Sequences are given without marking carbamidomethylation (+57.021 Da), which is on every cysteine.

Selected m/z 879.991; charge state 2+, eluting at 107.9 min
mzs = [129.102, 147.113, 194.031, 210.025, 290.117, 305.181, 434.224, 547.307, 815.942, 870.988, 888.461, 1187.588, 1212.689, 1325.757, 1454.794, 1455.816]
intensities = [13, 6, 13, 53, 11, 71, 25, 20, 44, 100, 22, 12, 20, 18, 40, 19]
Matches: {"MGTIESLRPVKIEGTK": "90%"}
Modified residues: none
Formula: C76H135N21O24S
Theoretical neutral mass: 1757.9710 Da
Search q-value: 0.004
From protein: Outer membrane lipoprotein (slyB, Q88NS3)
Residues: 43-58
Species: Pseudomonas putida
Order not fixed by the main ion series: M1-T3, I4-R8, P9-K11, G14-T15
Peak labels: 870.988 precursor-H2O^2, 305.181 y3, 1454.794 b13, 434.224 y4, 888.461 b8, 547.307 y5, 1325.757 b12, 129.102 y1-H2O, 290.117 b3, 147.113 y1

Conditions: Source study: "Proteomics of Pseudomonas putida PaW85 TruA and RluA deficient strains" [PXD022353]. Species sampled: Pseudomonas putida KT2440. Recorded for this sample: strain: PaW85 (KT2440 isogenic); material: whole cells; genotype: truA deletion; medium: M9 glucose + casamino acids; time: mid-log phase. The peptides come from proteins digested with trypsin. The data come from LTQ Orbitrap XL.